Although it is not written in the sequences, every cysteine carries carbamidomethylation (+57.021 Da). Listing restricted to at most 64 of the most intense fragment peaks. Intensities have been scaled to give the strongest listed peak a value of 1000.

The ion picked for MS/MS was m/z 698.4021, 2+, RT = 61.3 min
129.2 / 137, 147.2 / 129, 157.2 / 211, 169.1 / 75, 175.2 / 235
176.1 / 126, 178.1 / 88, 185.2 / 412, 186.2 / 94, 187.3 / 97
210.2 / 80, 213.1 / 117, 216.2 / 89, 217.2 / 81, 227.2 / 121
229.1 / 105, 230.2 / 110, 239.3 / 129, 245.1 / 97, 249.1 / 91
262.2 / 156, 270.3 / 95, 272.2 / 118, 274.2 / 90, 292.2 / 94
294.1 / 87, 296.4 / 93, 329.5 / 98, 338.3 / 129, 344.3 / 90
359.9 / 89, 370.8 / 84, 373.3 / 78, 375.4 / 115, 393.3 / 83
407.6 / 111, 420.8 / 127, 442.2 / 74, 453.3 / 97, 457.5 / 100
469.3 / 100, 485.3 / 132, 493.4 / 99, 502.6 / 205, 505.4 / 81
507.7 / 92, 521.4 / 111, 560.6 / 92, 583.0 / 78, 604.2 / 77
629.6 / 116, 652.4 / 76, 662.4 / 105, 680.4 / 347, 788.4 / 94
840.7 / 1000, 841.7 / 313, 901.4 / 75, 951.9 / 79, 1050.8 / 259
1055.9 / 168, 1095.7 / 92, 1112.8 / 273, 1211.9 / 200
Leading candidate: LAVGSQPQLEVVR 99%
Mods: none
Molecular formula: C61H106N18O19
Backbone bonds with an ion: 8 of 12
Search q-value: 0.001
Source protein: GTP pyrophosphokinase (DR_1838, Q9RTC7)
Location: 753-765
Protein's organism: Deinococcus radiodurans
Neutral mass: 1394.790 Da
Residues whose order the peaks leave open: L1-A2, S5-Q6, P7-L9
Marked peaks:
840.7  y7
185.2  b2
841.7  y7 iso1
1112.8  y10
175.2  y1
157.2  a2 or y1-H2O
502.6  y4
1211.9  y11
1055.9  y9
274.2  y2
951.9  y8-NH3
373.3  y3

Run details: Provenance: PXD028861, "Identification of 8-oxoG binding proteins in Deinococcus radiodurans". Species sampled: Deinococcus radiodurans R1 = ATCC 13939 = DSM 20539. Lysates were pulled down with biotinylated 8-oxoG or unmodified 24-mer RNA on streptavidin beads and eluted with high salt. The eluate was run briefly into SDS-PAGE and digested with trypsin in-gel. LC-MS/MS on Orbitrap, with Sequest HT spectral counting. Sample conditions: strain: R1 (ATCC 13939); material: whole-cell lysate; genotype: wild type; treatment: 8-oxoG-modified RNA bait; medium: TGY; time: harvested at OD600 0.8; extract: RNA affinity pull-down eluate. The proteins were cleaved with trypsin. The experiment used HCD for fragmentation. Fragment masses are of low resolution, good to about 0.5 m/z.